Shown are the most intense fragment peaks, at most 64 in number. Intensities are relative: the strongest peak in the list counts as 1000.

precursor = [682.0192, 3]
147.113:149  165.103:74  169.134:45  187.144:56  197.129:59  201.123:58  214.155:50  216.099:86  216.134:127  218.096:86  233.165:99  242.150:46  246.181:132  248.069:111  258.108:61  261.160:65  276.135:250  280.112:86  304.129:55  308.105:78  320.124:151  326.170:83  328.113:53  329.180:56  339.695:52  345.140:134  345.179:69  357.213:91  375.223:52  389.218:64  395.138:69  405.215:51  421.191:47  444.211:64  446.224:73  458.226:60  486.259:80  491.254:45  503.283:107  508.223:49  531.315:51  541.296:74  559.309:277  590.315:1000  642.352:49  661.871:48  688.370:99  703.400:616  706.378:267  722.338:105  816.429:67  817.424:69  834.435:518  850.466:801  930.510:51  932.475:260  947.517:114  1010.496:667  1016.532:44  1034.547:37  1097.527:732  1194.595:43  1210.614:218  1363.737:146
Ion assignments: y1+ = 147.113 | int(LS) = 201.123 | int(QL-CO) = 214.155 | int(SQ) = 216.099 | b2+ = 216.134 | int(LF-CO) = 233.165 | int(QL) = 242.150 | y2+ = 246.181 | int(SC[Carbamidomethyl]) = 248.069 | int(QE) = 258.108 | int(LF) = 261.160 | int(FQ) = 276.135 | int(C[Carbamidomethyl]F-CO) = 280.112 | int(C[Carbamidomethyl]F) = 308.105 | int(QLS) = 329.180 | int(SQE) = 345.140 | b3+ = 345.179 | y3-H2O+ = 357.213 | y3+ = 375.223 | int(LFQ) = 389.218 | int(SC[Carbamidomethyl]F) = 395.138 | int(C[Carbamidomethyl]FI) = 421.191 | int(SQEV) = 444.211 | b4+ = 446.224 | int(ISQE) = 458.226 | y4-NH3+ = 486.259 | int(ETLF) = 491.254 | y4+ = 503.283 | int(LSC[Carbamidomethyl]F) = 508.223 | a5+ = 531.315 | b5-H2O+ = 541.296 | b5+ = 559.309 | y5+ = 590.315 | b6-H2O+ = 688.370 | y6+ = 703.400 | b6+ = 706.378 | b7-H2O+ = 816.429 | b7+ = 834.435 | y7+ = 850.466 | b8+ = 947.517 | y8+ = 1010.496 | b9-H2O+ = 1016.532 | b9+ = 1034.547 | y9+ = 1097.527 | y10+ = 1210.614
Peptide: SKETLFQLSC[Carbamidomethyl]FISQEVK
Est. probability: 0.99
Modified residues: carbamidomethylation on C10; Elemental formula: C91H146N22O29S; Calculated monoisotopic mass: 2043.0347 Da; Precursor error: +0.5 ppm; Source protein: Ubiquitin carboxyl-terminal hydrolase (NEMVEDRAFT_v1g189407, A7SFZ8); Protein positions: 261-277

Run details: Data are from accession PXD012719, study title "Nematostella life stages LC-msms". The origin of the sample is Nematostella vectensis. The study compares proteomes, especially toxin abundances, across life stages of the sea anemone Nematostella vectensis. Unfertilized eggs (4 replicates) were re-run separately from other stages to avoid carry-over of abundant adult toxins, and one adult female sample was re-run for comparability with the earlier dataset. Digested with trypsin. Instrument used: Q Exactive. Fragments with a clear isotope pattern were recalculated as singly charged ions.